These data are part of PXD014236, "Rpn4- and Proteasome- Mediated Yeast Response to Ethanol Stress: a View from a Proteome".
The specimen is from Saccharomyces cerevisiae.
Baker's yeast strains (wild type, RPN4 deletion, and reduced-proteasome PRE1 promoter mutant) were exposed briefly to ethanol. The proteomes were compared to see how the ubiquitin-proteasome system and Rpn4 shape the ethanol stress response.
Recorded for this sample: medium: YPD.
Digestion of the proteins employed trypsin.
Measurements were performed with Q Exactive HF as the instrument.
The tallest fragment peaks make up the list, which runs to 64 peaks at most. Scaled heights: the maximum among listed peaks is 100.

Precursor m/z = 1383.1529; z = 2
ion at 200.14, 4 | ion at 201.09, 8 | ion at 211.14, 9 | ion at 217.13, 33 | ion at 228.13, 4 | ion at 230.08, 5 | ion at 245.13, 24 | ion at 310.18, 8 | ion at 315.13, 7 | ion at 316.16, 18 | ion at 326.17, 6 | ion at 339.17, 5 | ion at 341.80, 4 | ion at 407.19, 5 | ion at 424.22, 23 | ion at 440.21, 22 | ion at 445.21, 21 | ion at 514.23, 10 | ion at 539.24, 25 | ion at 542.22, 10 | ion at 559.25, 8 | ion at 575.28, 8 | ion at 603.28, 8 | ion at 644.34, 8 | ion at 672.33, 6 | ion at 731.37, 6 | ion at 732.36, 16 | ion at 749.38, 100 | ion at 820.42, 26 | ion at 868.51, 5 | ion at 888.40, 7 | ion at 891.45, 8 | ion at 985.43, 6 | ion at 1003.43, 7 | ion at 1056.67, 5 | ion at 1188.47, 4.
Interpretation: PFAENLESDINQTETGQAAPIDNYK
Match confidence: 0.99
Not ruled out: none close
Mods: none
Molecular formula: C119H181N31O45
Monoisotopic mass: 2764.2828 Da
Precursor error: +3.1 ppm
Source protein: mRNA-capping enzyme subunit beta (CET1, O13297)
Protein positions: 42-66
Identified fragments:
200.14 internal NL-CO
201.09 internal AE
211.14 internal PI
217.13 a2
228.13 internal NL
230.08 internal DN
245.13 b2
310.18 y2
315.13 internal AEN
316.16 b3
326.17 internal PID
407.19 y3-NH3
424.22 y3
440.21 internal PIDN
445.21 b4
539.24 y4
542.22 b5-NH3
559.25 b5
603.28 internal PIDNY
644.34 a6
672.33 b6
731.37 y6-H2O
732.36 y6-NH3
749.38 y6
820.42 y7
888.40 b8
891.45 y8
985.43 b9-H2O
1003.43 b9